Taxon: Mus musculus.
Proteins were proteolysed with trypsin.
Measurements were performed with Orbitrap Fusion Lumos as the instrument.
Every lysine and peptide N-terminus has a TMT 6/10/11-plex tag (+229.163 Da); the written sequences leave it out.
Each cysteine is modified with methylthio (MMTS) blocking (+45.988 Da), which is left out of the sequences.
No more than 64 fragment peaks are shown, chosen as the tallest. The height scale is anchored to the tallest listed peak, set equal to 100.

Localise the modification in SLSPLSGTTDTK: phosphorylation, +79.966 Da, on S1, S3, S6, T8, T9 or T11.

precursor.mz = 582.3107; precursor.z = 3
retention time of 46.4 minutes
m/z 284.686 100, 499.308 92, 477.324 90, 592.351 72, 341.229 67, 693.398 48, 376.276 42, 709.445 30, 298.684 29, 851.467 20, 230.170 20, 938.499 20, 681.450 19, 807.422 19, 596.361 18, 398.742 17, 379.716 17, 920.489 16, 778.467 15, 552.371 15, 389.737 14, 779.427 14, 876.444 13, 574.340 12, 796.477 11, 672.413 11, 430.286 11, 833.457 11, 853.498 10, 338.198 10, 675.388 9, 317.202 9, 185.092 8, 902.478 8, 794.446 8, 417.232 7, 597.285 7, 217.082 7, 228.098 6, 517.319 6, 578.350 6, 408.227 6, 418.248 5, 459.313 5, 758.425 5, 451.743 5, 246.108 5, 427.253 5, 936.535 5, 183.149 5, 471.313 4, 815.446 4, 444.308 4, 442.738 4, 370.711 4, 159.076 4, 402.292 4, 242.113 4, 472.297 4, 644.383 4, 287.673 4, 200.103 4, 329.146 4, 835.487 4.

Evidence: b1 at 317.202 and b2 at 430.286. Fits S3. Does not fit S1. S3 accounts for b3 at 597.285, b5 at 807.422 and y7 at 938.499, which S6 cannot do. With the modification on S3 there is a fit to b5 at 807.422, y6 at 851.467 and y7 at 938.499; with it on T8 there is not. The peptide is SLS[Phospho]PLSGTTDTK; the site is S3.

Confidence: confident
Peak labels: {"376.276": "y1", "477.324": "y2", "592.351": "y3", "693.398": "y4", "794.446": "y5", "851.467": "y6", "938.499": "y7", "317.202": "b1", "430.286": "b2", "597.285": "b3", "807.422": "b5", "459.313": "y2-H2O", "574.340": "y3-H2O", "287.673": "y3-H2O 2+", "675.388": "y4-H2O", "338.198": "y4-H2O 2+", "833.457": "y6-H2O", "417.232": "y6-H2O 2+", "920.489": "y7-H2O", "499.308": "b3-H3PO4", "596.361": "b4-H3PO4", "709.445": "b5-H3PO4", "796.477": "b6-H3PO4", "876.444": "b6-H2O", "853.498": "b7-H3PO4", "402.292": "a2", "779.427": "a5", "159.076": "int GT", "217.082": "int TD", "228.098": "int SGT-H2O", "246.108": "int SGT", "230.170": "tag ion"}